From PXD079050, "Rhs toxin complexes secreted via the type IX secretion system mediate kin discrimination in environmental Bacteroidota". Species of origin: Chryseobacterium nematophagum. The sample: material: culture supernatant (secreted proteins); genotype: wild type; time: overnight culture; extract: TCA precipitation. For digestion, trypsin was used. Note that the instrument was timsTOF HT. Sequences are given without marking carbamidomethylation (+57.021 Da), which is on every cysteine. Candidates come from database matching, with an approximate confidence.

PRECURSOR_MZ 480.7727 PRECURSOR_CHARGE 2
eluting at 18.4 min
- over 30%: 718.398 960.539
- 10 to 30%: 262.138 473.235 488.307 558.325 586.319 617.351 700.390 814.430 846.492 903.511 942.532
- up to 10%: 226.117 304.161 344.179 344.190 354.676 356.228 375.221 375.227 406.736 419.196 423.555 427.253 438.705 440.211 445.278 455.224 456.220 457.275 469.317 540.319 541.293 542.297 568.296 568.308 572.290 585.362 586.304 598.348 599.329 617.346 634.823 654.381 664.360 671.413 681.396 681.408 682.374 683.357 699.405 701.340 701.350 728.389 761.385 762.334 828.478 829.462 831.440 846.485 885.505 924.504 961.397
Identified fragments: 262.14: y2 +DK, 375.22: y3 +I, 488.31: y4 +I, 617.35: y5 +E, 718.40: y6 +T, 846.49: y7 +K, 903.51: y8 +G, 344.19: b4, 473.24: b5 +E, 586.32: b6 +I, 699.41: b7 +I, 814.43: b8 +D, 700.39: y6-H2O, 828.48: y7-H2O, 829.46: y7-NH3, 885.51: y8-H2O, 226.12: b3-NH3, 455.22: b5-H2O, 568.31: b6-H2O, 681.40: b7-H2O, 682.37: b7-NH3, 558.33: a6, 960.54: parent, 344.18: TEI internal
Best candidate: GGKTEIIDK (prob. 99%)
Mods: none
Precursor error: +2.2 ppm
Explained intensity: 78%
Cleavages seen: 8 of 8
Species: Chryseobacterium nematophagum
Neutral mass: 959.531 Da
Stretches of unproven order: none